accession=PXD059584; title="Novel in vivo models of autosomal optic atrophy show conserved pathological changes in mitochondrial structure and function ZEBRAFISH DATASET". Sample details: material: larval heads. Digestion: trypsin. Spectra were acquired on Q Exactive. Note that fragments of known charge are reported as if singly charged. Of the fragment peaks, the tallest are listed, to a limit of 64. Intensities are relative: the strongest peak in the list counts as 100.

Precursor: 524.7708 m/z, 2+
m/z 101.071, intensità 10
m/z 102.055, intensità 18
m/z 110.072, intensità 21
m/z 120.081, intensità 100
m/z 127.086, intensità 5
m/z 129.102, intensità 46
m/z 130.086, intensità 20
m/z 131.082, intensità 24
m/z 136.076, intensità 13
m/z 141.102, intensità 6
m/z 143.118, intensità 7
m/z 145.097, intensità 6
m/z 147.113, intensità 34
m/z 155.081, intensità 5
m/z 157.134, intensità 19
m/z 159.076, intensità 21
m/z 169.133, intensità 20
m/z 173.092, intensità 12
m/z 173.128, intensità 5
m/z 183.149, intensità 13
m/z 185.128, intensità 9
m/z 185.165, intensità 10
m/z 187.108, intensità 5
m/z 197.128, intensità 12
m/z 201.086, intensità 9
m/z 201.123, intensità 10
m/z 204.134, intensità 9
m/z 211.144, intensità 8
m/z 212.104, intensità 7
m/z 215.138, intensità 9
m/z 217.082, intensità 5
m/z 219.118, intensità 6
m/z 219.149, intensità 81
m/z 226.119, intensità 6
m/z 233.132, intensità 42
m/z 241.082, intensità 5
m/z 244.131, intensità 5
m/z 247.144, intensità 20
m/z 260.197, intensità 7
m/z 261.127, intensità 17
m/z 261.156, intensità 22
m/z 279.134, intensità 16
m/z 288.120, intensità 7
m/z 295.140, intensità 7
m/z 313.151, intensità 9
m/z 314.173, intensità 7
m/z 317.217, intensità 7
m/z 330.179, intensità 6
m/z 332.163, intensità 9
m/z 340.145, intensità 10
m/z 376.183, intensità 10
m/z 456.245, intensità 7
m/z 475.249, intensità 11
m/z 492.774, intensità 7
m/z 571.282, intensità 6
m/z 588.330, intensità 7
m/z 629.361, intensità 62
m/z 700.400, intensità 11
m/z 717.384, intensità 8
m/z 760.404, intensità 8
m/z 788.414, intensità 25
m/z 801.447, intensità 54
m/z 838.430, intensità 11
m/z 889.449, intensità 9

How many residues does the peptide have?
The peptide has 9 residues.

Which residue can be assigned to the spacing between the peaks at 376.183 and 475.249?
Gap of 99.066 observed, consistent with residue mass 99.068 for valine (V).

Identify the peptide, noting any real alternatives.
{"M[+15.9949]LAELVDNK": "near certain, 99%"}

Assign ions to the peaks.
102.055 -> E immonium, 129.102 -> y1-H2O+, 130.086 -> y1-NH3+, 147.113 -> y1+, 197.128 -> b2-CH4SO+, 233.132 -> a2+, 244.131 -> y2-NH3+, 261.127 -> b2+, 261.156 -> y2+, 314.173 -> internal LAE, 332.163 -> b3+, 376.183 -> y3+, 475.249 -> y4+, 492.774 -> prec-CH4SO++, 588.330 -> y5+, 717.384 -> y6+, 788.414 -> y7+, 838.430 -> b8-CH4SO+

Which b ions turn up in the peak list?
b2 and b3.